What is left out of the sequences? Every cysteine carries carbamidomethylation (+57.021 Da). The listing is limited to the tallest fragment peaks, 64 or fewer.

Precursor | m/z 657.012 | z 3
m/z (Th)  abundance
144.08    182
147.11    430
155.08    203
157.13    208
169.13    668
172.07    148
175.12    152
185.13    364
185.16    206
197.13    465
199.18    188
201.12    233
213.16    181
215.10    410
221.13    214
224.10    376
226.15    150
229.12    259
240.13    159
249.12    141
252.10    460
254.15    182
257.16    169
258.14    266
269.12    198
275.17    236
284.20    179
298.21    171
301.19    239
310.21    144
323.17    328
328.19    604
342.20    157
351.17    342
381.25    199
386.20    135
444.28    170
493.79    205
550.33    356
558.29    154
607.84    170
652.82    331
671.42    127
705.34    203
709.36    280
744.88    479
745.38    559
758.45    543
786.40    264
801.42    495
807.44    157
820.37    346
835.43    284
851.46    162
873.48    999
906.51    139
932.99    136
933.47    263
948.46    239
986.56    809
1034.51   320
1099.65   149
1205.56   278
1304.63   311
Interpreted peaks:
745.38	y13^2 13C
801.42	y14^2
744.88	y13^2
252.10	b3-NH3
147.11	y1
820.37	y7
351.17	b4-NH3
652.82	y11^2
1304.63	y11
709.36	y12^2
1205.56	y10
258.14	y2-NH3
948.46	y8
275.17	y2
705.34	y6
381.25	int PVIA
269.12	b3
254.15	int GPV
144.08	a2
284.20	int VIA
298.21	int IAI
257.16	y2-H2O
342.20	int IVE
172.07	b2
310.21	int PVI
386.20	y3-H2O
Proposed peptide: NGPVIAIVEQKDATEEQK
Conf.: 99%
Not ruled out: none
Modifications: none; Calculated monoisotopic mass: 1968.0164 Da; Bonds covered: 12 of 17; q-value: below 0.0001; From protein: Bifunctional protein GlmU (glmU, B6EHG2); Residues: 143-160; Neutral mass: 1968.014 Da; Order taken from the database: N1-G2, E9-Q10, A13-E16

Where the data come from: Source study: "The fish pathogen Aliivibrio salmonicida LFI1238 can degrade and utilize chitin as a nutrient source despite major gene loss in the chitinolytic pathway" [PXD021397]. The sample derives from Aliivibrio salmonicida LFI1238. Recorded for this sample: strain: LFI1238; medium: minimal medium with 1% beta-chitin as sole carbon source; time: mid-exponential phase. Enzyme used for proteolysis: trypsin. Spectra were acquired by HCD fragmentation; the instrument was Q Exactive.